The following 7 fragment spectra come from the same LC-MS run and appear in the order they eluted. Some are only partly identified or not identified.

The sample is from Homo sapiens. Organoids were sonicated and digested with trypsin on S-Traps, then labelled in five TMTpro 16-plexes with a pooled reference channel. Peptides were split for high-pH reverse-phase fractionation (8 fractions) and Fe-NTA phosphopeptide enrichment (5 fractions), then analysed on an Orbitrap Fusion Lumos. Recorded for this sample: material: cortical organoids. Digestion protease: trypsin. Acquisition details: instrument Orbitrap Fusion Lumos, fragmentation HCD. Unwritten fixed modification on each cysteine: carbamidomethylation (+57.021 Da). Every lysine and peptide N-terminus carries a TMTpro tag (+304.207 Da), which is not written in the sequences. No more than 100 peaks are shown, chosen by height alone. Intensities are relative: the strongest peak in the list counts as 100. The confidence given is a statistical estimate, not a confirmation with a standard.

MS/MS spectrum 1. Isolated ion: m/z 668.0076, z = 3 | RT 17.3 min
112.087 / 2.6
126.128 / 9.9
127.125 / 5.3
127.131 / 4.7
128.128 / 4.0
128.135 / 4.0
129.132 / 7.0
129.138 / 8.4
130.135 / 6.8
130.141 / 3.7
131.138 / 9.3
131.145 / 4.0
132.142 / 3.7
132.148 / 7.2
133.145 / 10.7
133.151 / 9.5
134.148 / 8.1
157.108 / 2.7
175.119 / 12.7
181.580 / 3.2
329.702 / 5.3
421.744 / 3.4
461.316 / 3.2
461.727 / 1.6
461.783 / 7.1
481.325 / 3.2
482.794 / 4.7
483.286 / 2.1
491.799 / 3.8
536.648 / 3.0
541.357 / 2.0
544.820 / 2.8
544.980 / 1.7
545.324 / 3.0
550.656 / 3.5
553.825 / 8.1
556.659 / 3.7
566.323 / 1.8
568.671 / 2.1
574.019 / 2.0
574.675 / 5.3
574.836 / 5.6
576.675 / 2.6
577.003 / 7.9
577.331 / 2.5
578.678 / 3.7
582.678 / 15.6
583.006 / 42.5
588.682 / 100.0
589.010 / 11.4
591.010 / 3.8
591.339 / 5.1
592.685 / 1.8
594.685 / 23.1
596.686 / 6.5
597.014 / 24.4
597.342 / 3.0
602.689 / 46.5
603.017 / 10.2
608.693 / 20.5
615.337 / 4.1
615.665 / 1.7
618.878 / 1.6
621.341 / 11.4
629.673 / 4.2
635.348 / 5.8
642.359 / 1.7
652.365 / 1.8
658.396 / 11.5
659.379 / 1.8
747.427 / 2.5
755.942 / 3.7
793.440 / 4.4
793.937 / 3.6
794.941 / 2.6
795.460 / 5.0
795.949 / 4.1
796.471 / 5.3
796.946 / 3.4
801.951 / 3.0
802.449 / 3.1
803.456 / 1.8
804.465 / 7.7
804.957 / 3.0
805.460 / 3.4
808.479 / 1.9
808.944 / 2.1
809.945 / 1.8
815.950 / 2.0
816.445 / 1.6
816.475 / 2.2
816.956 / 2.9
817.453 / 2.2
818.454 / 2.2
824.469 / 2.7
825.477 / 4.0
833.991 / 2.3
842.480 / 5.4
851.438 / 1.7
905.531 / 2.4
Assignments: [(175.119, "y1 +R"), (541.357, "y4 +PIR"), (461.316, "b1 +R"), (157.108, "y1-18"), (482.794, "y8-98^2"), (574.836, "y10-98^2"), (658.396, "b3-98"), (329.702, "b3-98^2"), (842.480, "b5-98"), (421.744, "b5-98^2"), (461.727, "b5-18^2"), (635.348, "precursor-98^3"), (112.087, "immonium R-17"), (126.128, "reporter ion"), (127.125, "reporter ion"), (127.131, "reporter ion"), (128.128, "reporter ion"), (128.135, "reporter ion"), (129.132, "reporter ion"), (129.138, "reporter ion"), (130.135, "reporter ion"), (130.141, "reporter ion"), (131.138, "reporter ion"), (131.145, "reporter ion"), (132.142, "reporter ion"), (132.148, "reporter ion"), (133.145, "reporter ion"), (133.151, "reporter ion"), (134.148, "reporter ion")]
Putative IDs:
- RQS(+79.97)PSPS(+79.97)TRPIRR - 30%
- RQSPS(+79.97)PS(+79.97)TRPIRR - 20%
- RQS(+79.97)PSPST(+79.97)RPIRR - 15%
- RQSPS(+79.97)PST(+79.97)RPIRR - 10%
- none of these - 25%
These differ only in where the modification sits.
Measured neutral mass: 2001.001 Da

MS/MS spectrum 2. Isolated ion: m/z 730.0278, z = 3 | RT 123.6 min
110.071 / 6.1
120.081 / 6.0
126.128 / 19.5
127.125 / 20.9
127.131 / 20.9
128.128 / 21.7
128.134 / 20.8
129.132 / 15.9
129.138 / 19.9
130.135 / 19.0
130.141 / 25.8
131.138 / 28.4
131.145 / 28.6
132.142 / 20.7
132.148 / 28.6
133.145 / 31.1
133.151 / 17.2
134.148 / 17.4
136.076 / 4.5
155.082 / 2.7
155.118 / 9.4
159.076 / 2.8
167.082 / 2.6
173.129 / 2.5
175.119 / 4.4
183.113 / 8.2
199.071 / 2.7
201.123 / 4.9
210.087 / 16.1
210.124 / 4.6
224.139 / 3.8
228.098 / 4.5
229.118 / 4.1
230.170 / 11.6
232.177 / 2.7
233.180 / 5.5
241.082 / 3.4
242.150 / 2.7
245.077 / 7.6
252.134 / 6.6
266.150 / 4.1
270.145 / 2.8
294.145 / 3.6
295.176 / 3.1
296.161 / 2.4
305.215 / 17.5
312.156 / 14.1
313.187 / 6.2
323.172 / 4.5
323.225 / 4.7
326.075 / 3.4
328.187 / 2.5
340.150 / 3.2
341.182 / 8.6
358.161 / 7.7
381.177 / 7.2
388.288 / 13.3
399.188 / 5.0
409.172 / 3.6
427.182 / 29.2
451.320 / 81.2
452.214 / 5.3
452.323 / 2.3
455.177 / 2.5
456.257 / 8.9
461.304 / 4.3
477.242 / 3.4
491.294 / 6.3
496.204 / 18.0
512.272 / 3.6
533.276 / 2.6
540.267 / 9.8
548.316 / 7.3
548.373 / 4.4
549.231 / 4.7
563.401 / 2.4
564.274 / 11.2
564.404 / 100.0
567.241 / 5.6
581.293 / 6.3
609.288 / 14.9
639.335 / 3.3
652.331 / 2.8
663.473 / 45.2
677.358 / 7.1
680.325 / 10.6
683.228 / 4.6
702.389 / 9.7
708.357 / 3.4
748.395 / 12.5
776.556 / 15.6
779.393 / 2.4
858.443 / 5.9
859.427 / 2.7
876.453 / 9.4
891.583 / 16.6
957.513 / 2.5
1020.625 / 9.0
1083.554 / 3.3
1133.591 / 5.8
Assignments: [(175.119, "y1 +R"), (477.242, "y4 +SSQ"), (564.274, "y5 +S"), (677.358, "y6 +L"), (748.395, "y7 +A"), (876.453, "y8 +Q"), (1133.591, "y11 +GSL"), (491.294, "b1 +W"), (548.316, "b2 +G"), (702.389, "b4 +PG"), (859.427, "y8-17"), (858.443, "b6-98"), (957.513, "b7-98"), (305.215, "intact tag"), (126.128, "reporter ion"), (127.125, "reporter ion"), (127.131, "reporter ion"), (128.128, "reporter ion"), (128.134, "reporter ion"), (129.132, "reporter ion"), (129.138, "reporter ion"), (130.135, "reporter ion"), (130.141, "reporter ion"), (131.138, "reporter ion"), (131.145, "reporter ion"), (132.142, "reporter ion"), (132.148, "reporter ion"), (133.145, "reporter ion"), (133.151, "reporter ion"), (134.148, "reporter ion")]
Putative IDs:
- WGPGSS(+79.97)VGSLQALSSSQR - 45%
- WGPGS(+79.97)SVGSLQALSSSQR - 45%
These differ only in where the modification sits.
Source protein: Nestin (NES, P48681); Measured neutral mass: 2187.062 Da

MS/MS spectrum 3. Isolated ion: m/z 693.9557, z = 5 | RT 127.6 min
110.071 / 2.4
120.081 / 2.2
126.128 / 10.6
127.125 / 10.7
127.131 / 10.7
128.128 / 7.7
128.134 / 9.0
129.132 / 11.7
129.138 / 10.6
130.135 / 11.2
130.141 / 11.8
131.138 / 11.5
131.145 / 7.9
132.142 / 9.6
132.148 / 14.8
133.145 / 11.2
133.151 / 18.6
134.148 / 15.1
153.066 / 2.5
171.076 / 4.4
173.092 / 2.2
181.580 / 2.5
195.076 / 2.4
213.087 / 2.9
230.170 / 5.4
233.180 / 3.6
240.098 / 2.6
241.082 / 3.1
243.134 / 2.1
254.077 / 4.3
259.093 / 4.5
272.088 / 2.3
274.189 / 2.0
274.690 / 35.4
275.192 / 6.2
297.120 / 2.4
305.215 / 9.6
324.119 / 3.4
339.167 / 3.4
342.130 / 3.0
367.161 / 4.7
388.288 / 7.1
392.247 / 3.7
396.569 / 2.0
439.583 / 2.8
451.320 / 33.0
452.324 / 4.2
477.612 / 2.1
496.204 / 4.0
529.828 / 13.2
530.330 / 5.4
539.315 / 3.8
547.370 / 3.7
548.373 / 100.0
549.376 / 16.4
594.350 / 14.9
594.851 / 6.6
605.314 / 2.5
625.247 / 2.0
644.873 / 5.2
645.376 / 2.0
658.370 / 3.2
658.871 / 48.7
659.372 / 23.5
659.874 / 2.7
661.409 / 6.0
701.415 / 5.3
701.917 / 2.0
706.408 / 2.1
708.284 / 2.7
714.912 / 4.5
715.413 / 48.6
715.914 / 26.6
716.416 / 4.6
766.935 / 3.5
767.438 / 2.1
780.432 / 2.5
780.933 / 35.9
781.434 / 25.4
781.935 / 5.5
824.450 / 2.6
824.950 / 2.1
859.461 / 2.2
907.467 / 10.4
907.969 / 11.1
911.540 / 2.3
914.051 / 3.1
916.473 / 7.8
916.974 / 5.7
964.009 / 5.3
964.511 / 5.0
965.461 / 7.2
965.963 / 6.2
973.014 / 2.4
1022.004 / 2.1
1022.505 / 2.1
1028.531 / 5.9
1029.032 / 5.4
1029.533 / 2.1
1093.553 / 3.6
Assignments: [(451.320, "y1 +K"), (548.373, "y2 +P"), (274.690, "y2^2"), (392.247, "b1 +S"), (539.315, "b2 +F"), (529.828, "b4^2 +SK"), (594.350, "b5^2 +E"), (658.871, "b6^2 +E"), (715.413, "b7^2 +L"), (780.933, "b8^2 +M"), (824.450, "b9^2 +S"), (965.461, "b11^2 +S(+79.97)D"), (1022.004, "b12^2 +L"), (706.408, "b7-18^2"), (916.473, "b11-98^2"), (973.014, "b12-98^2"), (173.092, "internal-TA"), (241.082, "internal-EE-18"), (243.134, "internal-EL"), (259.093, "internal-EE"), (120.081, "immonium F"), (305.215, "intact tag"), (126.128, "reporter ion"), (127.125, "reporter ion"), (127.131, "reporter ion"), (128.128, "reporter ion"), (128.134, "reporter ion"), (129.132, "reporter ion"), (129.138, "reporter ion"), (130.135, "reporter ion"), (130.141, "reporter ion"), (131.138, "reporter ion"), (131.145, "reporter ion"), (132.142, "reporter ion"), (132.148, "reporter ion"), (133.145, "reporter ion"), (133.151, "reporter ion"), (134.148, "reporter ion"), (275.192, "y2^2 isotope"), (452.324, "y1 isotope"), (530.330, "b4^2 isotope"), (549.376, "y2 isotope"), (594.851, "b5^2 isotope"), (659.372, "b6^2 isotope"), (659.874, "b6^2 2nd isotope"), (715.914, "b7^2 isotope"), (716.416, "b7^2 2nd isotope"), (781.434, "b8^2 isotope"), (781.935, "b8^2 2nd isotope"), (824.950, "b9^2 isotope"), (916.974, "b11-98^2 isotope"), (965.963, "b11^2 isotope"), (1022.505, "b12^2 isotope")]
Putative IDs:
- SFSKEELMSS(+79.97)DLEETAGSTSIPK - 80%
- SFSKEELMS(+79.97)SDLEETAGSTSIPK - 20%
These differ only in where the modification sits.
Source protein: Nucleolar protein 56 (NOP56, O00567); Measured neutral mass: 3464.742 Da

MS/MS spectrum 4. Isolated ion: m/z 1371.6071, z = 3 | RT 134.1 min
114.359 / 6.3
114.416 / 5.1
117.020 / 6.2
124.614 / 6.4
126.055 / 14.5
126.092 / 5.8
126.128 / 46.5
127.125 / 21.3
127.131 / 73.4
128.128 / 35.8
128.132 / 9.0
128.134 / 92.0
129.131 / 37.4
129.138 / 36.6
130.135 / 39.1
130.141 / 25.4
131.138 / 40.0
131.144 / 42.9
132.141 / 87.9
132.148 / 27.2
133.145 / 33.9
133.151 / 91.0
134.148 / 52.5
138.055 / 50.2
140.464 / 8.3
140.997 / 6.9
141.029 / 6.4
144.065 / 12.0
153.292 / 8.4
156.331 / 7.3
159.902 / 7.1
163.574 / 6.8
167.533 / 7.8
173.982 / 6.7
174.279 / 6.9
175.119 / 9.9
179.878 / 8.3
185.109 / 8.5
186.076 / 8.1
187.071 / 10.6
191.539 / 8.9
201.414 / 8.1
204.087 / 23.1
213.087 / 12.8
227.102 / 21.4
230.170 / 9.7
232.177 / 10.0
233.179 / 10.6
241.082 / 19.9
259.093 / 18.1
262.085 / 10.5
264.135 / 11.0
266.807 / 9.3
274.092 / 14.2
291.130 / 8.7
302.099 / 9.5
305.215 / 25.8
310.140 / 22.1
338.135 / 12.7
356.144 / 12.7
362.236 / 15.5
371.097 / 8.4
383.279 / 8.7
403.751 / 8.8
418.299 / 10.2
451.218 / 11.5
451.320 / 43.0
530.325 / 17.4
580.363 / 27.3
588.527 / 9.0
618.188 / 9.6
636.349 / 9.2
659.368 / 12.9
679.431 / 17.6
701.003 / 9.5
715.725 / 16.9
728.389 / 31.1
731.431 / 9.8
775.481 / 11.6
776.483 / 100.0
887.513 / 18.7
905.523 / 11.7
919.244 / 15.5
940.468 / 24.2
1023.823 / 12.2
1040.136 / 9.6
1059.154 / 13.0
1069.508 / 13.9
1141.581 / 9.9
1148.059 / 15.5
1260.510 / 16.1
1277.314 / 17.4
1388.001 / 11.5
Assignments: [(451.320, "y1 +K"), (580.363, "y2 +E"), (679.431, "y3 +V"), (776.483, "y4 +P"), (905.523, "y5 +E"), (362.236, "b1 +G"), (530.325, "b3 +PA"), (659.368, "b4 +E"), (887.513, "y5-18"), (728.389, "b5-98"), (940.468, "b7-98"), (1069.508, "b8-98"), (302.099, "internal-DEG"), (338.135, "internal-PEE-18"), (356.144, "internal-PEE"), (305.215, "intact tag"), (126.128, "reporter ion"), (127.125, "reporter ion"), (127.131, "reporter ion"), (128.128, "reporter ion"), (128.132, "reporter ion"), (128.134, "reporter ion"), (129.131, "reporter ion"), (129.138, "reporter ion"), (130.135, "reporter ion"), (130.141, "reporter ion"), (131.138, "reporter ion"), (131.144, "reporter ion"), (132.141, "reporter ion"), (132.148, "reporter ion"), (133.145, "reporter ion"), (133.151, "reporter ion"), (134.148, "reporter ion")]
Putative IDs:
- GPAES(+79.97)PDEGITTTEGEGECEQT(+79.97)PEELEPVEK - 50%
- GPAES(+79.97)PDEGIT(+79.97)TTEGEGECEQTPEELEPVEK - 15%
- GPAES(+79.97)PDEGITT(+79.97)TEGEGECEQTPEELEPVEK - 15%
- GPAES(+79.97)PDEGITTT(+79.97)EGEGECEQTPEELEPVEK - 10%
These differ only in where the modification sits.
Source protein: Microtubule-associated protein 1B (MAP1B, P46821); Measured neutral mass: 4111.799 Da

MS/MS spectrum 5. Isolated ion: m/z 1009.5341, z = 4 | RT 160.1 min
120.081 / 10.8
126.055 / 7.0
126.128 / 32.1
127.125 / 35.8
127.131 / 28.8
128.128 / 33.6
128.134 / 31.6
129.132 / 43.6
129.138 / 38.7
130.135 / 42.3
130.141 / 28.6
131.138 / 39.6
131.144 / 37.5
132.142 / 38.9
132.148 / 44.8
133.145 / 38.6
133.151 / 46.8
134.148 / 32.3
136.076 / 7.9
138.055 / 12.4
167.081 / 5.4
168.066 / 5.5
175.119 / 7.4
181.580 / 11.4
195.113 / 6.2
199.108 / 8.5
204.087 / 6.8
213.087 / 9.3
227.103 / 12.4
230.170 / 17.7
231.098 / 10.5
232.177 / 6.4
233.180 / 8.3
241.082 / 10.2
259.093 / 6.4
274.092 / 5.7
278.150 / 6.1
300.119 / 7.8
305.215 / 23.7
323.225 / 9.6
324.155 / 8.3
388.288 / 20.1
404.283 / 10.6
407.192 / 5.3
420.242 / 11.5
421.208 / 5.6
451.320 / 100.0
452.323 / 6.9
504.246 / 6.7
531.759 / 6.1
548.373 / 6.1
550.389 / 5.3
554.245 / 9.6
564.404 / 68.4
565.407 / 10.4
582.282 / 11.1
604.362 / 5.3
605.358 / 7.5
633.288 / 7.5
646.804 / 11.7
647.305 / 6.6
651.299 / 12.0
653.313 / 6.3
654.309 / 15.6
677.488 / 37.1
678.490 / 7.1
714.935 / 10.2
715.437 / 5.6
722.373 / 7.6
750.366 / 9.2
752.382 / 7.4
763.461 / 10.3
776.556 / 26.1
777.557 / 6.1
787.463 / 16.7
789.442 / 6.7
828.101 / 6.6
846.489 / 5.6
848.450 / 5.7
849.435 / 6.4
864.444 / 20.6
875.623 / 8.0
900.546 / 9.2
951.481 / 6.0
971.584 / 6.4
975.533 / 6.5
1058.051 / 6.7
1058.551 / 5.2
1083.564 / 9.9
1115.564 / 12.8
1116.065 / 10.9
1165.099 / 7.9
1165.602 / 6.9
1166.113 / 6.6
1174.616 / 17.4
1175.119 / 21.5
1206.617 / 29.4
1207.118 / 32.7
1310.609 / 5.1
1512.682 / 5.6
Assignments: [(451.320, "y1 +K"), (564.404, "y2 +I"), (677.488, "y3 +L"), (776.556, "y4 +V"), (875.623, "y5 +V"), (714.935, "y10^2"), (763.461, "y11^2 +P"), (420.242, "b1 +D"), (654.309, "b3 +M(+15.99)S"), (864.444, "b5 +PL"), (951.481, "b6 +S"), (1310.609, "b9 +ETE"), (1512.682, "b11 +MA"), (1058.051, "b14^2 +LGK"), (1115.564, "b15^2 +D"), (1165.099, "b16^2 +V"), (1206.617, "b17-98^2"), (195.113, "internal-PP"), (199.108, "internal-PE-28"), (213.087, "internal-ET-18"), (227.103, "internal-PE"), (231.098, "internal-ET"), (324.155, "internal-PPE"), (421.208, "internal-PPPE"), (554.245, "internal-PPETE"), (605.358, "internal-GKD"), (651.299, "internal-PPPETE"), (653.313, "internal-PPETEV"), (305.215, "intact tag"), (126.128, "reporter ion"), (127.125, "reporter ion"), (127.131, "reporter ion"), (128.128, "reporter ion"), (128.134, "reporter ion"), (129.132, "reporter ion"), (129.138, "reporter ion"), (130.135, "reporter ion"), (130.141, "reporter ion"), (131.138, "reporter ion"), (131.144, "reporter ion"), (132.142, "reporter ion"), (132.148, "reporter ion"), (133.145, "reporter ion"), (133.151, "reporter ion"), (134.148, "reporter ion"), (452.323, "y1 isotope"), (565.407, "y2 isotope"), (678.490, "y3 isotope"), (715.437, "y10^2 isotope"), (777.557, "y4 isotope"), (1058.551, "b14^2 isotope"), (1116.065, "b15^2 isotope"), (1165.602, "b16^2 isotope"), (1166.113, "b16^2 2nd isotope"), (1207.118, "b17-98^2 isotope")]
Putative IDs:
- DM(+15.99)SPLSETEMALGKDVT(+79.97)PPPETEVVLIK - 98%
Chemical formula: C156[13C]21H296N33[15N]6O59PS2; Explained intensity: 75%; Backbone bonds with an ion: 16 of 27; Source protein: Microtubule-associated protein 4 (MAP4, P27816); Measured neutral mass: 4034.107 Da

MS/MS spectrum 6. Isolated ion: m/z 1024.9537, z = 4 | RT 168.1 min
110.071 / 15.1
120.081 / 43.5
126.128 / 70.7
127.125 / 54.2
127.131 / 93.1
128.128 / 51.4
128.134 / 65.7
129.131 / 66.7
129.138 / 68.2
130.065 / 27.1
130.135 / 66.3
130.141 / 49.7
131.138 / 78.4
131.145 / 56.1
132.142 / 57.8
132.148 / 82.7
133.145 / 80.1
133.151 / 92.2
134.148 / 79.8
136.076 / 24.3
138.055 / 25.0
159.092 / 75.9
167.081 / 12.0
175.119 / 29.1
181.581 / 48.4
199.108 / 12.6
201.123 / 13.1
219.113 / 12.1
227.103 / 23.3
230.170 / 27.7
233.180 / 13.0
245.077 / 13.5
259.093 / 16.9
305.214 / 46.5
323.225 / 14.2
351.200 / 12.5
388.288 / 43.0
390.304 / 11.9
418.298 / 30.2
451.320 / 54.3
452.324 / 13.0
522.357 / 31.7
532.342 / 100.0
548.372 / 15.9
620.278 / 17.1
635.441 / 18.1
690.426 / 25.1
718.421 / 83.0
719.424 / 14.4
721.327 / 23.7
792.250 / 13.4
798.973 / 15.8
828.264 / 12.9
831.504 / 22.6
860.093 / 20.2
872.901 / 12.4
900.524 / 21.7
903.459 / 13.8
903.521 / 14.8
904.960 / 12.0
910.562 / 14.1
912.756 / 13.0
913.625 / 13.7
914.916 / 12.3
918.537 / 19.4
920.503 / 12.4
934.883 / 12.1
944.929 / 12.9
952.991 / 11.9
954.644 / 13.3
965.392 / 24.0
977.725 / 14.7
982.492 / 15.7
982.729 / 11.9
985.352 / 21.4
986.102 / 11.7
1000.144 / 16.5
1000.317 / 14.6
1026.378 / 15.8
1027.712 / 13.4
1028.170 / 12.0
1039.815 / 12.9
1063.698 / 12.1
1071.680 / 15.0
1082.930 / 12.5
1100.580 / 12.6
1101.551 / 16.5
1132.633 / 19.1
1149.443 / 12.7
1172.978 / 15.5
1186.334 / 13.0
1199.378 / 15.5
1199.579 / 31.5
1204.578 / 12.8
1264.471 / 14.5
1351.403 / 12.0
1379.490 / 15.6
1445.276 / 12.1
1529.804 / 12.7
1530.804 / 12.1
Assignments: [(175.119, "y1 +R"), (219.113, "y3^2 +FD"), (418.298, "b1 +L"), (532.342, "b2 +N"), (718.421, "b3 +W"), (831.504, "b4 +L"), (918.537, "b5 +S"), (1132.633, "b7 +VD"), (620.278, "y5-98"), (900.524, "b5-18"), (390.304, "a1"), (690.426, "a3"), (120.081, "immonium F"), (159.092, "immonium W"), (305.214, "intact tag"), (126.128, "reporter ion"), (127.125, "reporter ion"), (127.131, "reporter ion"), (128.128, "reporter ion"), (128.134, "reporter ion"), (129.131, "reporter ion"), (129.138, "reporter ion"), (130.135, "reporter ion"), (130.141, "reporter ion"), (131.138, "reporter ion"), (131.145, "reporter ion"), (132.142, "reporter ion"), (132.148, "reporter ion"), (133.145, "reporter ion"), (133.151, "reporter ion"), (134.148, "reporter ion"), (719.424, "b3 isotope")]
Putative IDs:
- LNWLSVDFNNWKDWEDDSDEDM(+15.99)S(+79.97)NFDR - 80%
- LNWLSVDFNNWKDWEDDS(+79.97)DEDM(+15.99)SNFDR - 10%
These differ only in where the modification sits.
Source protein: Prostaglandin E synthase 3 (PTGES3, Q15185); Measured neutral mass: 4095.786 Da

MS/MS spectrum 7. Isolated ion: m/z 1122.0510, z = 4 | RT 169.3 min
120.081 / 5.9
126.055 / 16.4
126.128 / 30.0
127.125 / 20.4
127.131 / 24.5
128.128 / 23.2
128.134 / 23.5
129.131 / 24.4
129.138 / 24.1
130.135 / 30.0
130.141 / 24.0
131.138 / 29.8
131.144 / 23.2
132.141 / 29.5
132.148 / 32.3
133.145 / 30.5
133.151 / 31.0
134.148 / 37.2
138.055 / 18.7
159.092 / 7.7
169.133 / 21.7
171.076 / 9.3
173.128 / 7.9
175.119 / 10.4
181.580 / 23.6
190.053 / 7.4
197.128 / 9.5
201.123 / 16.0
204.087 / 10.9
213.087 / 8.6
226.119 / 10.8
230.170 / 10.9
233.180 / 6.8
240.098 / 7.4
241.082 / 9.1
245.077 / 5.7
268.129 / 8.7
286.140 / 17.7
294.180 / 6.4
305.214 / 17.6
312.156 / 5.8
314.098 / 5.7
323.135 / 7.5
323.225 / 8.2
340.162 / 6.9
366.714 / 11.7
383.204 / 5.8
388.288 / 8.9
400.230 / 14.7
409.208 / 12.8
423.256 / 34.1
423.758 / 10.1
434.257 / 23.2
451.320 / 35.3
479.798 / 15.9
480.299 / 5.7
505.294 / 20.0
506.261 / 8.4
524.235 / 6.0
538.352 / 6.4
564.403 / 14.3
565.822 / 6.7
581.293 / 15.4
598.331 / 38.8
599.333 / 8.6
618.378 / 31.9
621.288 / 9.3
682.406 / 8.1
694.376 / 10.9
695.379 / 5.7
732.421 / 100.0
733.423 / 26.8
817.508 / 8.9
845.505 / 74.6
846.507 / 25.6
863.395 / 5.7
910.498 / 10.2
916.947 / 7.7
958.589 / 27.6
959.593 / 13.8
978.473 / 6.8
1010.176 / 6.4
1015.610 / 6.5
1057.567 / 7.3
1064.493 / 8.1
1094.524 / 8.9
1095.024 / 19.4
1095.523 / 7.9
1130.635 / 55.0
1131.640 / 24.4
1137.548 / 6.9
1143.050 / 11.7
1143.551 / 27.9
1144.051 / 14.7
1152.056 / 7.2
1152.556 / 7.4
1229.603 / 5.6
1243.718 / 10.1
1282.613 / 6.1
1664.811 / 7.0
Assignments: [(175.119, "y1 +R"), (400.230, "y3 +PQ"), (598.331, "y5 +PT"), (434.257, "b1 +E"), (505.294, "b2 +A"), (618.378, "b3 +L"), (732.421, "b4 +N"), (845.505, "b5 +I"), (958.589, "b6 +I"), (1015.610, "b7 +G"), (1130.635, "b8 +D"), (1243.718, "b9 +I"), (383.204, "y3-17"), (978.473, "y9-98"), (1664.811, "y15-98"), (1094.524, "y20-98^2"), (1143.050, "y21-98^2"), (817.508, "a5"), (169.133, "internal-PV-28"), (173.128, "internal-IS-28"), (197.128, "internal-PV"), (201.123, "internal-IS"), (226.119, "internal-PQ"), (286.140, "internal-IGD"), (294.180, "internal-PVP"), (312.156, "internal-PVD"), (409.208, "internal-PPVD"), (506.261, "internal-PPPVD"), (524.235, "internal-PPVDD"), (621.288, "internal-PPPVDD"), (159.092, "immonium W"), (305.214, "intact tag"), (126.128, "reporter ion"), (127.125, "reporter ion"), (127.131, "reporter ion"), (128.128, "reporter ion"), (128.134, "reporter ion"), (129.131, "reporter ion"), (129.138, "reporter ion"), (130.135, "reporter ion"), (130.141, "reporter ion"), (131.138, "reporter ion"), (131.144, "reporter ion"), (132.141, "reporter ion"), (132.148, "reporter ion"), (133.145, "reporter ion"), (133.151, "reporter ion"), (134.148, "reporter ion"), (599.333, "y5 isotope"), (733.423, "b4 isotope"), (846.507, "b5 isotope"), (959.593, "b6 isotope"), (1095.024, "y20-98^2 isotope"), (1095.523, "y20-98^2 2nd isotope"), (1131.640, "b8 isotope"), (1143.551, "y21-98^2 isotope"), (1144.051, "y21-98^2 2nd isotope")]
Putative IDs:
- EALNIIGDISTSTVSTPVPPPVDDTWLQSASSHS(+79.97)PTPQR - 75%
- EALNIIGDISTSTVSTPVPPPVDDTWLQSASS(+79.97)HSPTPQR - 10%
- none of these - 15%
These differ only in where the modification sits.
Source protein: Dynamin-2 (DNM2, P50570); Measured neutral mass: 4484.175 Da